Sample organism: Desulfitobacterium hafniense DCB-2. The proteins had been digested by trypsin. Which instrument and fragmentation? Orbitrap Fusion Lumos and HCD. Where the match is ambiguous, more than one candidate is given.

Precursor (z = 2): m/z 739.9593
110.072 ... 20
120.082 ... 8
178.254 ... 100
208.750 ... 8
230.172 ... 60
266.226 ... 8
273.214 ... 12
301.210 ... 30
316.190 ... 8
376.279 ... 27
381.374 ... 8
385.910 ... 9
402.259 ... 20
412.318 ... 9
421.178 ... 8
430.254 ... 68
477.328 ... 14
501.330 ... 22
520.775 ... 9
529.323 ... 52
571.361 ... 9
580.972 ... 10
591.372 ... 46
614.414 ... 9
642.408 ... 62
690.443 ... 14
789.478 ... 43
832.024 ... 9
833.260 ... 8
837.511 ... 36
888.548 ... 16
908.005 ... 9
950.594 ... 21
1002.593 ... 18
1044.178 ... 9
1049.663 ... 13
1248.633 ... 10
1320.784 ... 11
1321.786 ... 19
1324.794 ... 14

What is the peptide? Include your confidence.
(tmt)-AEVLFVNTK(tmt)
Estimated confidence: 0.99
Not ruled out: none

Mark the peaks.
430.254 [b2] | 642.408 [b4] | 230.172 [intact tag] | 529.323 [b3] | 591.372 [y3] | 789.478 [b5] | 837.511 [y5] | 301.210 [b1] | 376.279 [y1] | 501.330 [a3] | 950.594 [y6] | 402.259 [a2] | 1002.593 [b7] | 888.548 [b6] | 690.443 [y4] | 477.328 [y2] | 1049.663 [y7] | 273.214 [a1] | 614.414 [a4] | 120.082 [immonium F]

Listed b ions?
b1, b2, b3, b4, b5, b6 and b7.